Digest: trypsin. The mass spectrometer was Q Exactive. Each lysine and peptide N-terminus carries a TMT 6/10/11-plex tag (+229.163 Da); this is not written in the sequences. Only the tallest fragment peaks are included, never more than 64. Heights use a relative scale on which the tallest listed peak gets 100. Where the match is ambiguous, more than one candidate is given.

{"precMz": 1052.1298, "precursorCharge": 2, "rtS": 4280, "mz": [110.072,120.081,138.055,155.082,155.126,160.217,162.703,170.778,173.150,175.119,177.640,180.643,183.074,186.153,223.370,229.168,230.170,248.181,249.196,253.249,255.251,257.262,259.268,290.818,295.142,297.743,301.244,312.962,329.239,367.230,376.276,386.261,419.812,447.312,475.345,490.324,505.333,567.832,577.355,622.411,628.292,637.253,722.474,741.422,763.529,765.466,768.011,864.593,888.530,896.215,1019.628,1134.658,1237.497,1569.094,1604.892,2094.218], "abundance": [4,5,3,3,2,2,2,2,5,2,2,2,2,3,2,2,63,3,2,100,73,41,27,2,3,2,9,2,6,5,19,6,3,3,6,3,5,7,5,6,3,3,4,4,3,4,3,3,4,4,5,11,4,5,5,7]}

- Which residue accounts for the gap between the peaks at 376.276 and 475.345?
  A residue mass of 99.068, that of valine (V), matches the observed gap of 99.069.

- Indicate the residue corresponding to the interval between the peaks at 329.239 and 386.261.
  With a residue mass of 57.021, glycine (G) matches the gap of 57.022.

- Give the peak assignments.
  y1 +K (376.276) | y2 +V (475.345) | y3 +F (622.411) | b1 +V (329.239) | b2 +G (386.261) | b5 +FKE (1019.628) | b6 +D (1134.658) | b6²⁺ (567.832) | b9²⁺ +VFT (741.422) | a1 (301.244) | a3 (505.333) | immonium F (120.081) | intact tag (230.170)

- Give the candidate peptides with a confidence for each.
  VGFKEDVFTFVK (prob. 99%)

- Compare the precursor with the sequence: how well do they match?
  The expected m/z is 1052.1265, making the error +3.1 ppm.